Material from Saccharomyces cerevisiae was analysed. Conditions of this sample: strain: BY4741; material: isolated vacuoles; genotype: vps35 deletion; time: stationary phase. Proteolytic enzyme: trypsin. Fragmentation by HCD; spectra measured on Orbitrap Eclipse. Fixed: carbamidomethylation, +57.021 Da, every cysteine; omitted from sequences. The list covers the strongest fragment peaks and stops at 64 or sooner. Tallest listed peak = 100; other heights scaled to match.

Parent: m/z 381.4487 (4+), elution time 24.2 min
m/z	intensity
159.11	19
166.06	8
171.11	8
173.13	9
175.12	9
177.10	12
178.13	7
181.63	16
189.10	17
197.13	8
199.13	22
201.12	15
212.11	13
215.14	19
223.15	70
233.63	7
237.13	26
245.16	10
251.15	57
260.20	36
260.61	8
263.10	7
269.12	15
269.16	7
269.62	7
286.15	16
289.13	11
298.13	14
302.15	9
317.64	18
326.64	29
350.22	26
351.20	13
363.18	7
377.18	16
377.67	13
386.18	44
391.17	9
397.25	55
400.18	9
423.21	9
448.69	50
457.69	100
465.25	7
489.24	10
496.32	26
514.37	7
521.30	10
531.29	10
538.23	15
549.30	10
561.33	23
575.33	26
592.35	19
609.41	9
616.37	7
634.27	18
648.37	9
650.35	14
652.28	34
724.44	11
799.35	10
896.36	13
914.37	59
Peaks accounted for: 260.20 (y2 +IK) | 397.25 (y3 +H) | 199.13 (y3++) | 496.32 (y4 +V) | 609.41 (y5 +L) | 724.44 (y6 +D) | 465.25 (y12+++) | 286.15 (b2 +ER) | 423.21 (b3 +H) | 212.11 (b3++) | 538.23 (b4 +D) | 269.62 (b4++) | 298.13 (b5++ +G) | 652.28 (b6 +G) | 326.64 (b6++) | 799.35 (b7 +F) | 400.18 (b7++) | 914.37 (b8 +D) | 457.69 (b8++) | 269.12 (b2-NH3) | 260.61 (b4-H2O++) | 289.13 (b5-H2O++) | 634.27 (b6-H2O) | 317.64 (b6-H2O++) | 391.17 (b7-H2O++) | 896.36 (b8-H2O) | 448.69 (b8-H2O++) | 223.15 (int(HI-CO)) | 237.13 (int(VH)) | 251.15 (int(HI)) | 263.10 (int(FD)) | 350.22 (int(LVH))
Proposed sequence: ERHDGGFDLVHIK
Conf.: high
Mods: none; Molecular formula: C67H103N21O20; Theoretical neutral mass: 1521.7688 Da; Bonds covered: 11 of 12; Source protein: Small ribosomal subunit protein eS4B (RPS4B, P0CX36); Residues: 199-211; Neutral mass: 1521.766 Da; Order not shown by the fragments: I12-K13